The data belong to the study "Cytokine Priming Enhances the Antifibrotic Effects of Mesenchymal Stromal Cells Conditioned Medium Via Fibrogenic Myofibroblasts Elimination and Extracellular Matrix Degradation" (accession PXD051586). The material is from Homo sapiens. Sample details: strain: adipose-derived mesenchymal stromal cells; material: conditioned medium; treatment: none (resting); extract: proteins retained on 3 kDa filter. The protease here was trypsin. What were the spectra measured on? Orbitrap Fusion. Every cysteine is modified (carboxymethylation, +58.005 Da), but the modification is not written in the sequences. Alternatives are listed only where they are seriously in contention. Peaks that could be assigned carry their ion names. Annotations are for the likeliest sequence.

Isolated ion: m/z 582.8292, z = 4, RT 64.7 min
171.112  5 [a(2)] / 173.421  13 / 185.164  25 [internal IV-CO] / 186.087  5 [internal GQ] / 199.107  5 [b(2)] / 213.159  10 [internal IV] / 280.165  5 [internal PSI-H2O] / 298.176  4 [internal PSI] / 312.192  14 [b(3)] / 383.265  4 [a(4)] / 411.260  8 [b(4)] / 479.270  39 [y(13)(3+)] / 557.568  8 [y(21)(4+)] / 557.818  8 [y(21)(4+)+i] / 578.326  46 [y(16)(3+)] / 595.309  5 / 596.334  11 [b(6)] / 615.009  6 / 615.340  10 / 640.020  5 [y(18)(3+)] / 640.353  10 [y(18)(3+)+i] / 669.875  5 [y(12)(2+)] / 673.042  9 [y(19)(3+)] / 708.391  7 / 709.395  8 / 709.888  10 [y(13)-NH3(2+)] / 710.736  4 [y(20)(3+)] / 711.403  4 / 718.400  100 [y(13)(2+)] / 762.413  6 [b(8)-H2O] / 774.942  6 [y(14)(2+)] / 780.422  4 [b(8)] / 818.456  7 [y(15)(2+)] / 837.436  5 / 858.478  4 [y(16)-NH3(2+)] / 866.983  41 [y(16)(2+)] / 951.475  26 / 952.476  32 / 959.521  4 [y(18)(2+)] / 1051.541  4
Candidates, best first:
  TPIVGQPSIPGGPVRLCPGRIR (fairly confident)
PTMs: only the fixed ones; Chemical formula: C102H174N32O28S; Matched intensity: 77%; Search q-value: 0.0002; Protein: Alpha-2-HS-glycoprotein (AHSG, P12763); Position in protein: 334-355; Taxon: Bos taurus; Precursor neutral mass: 2327.288 Da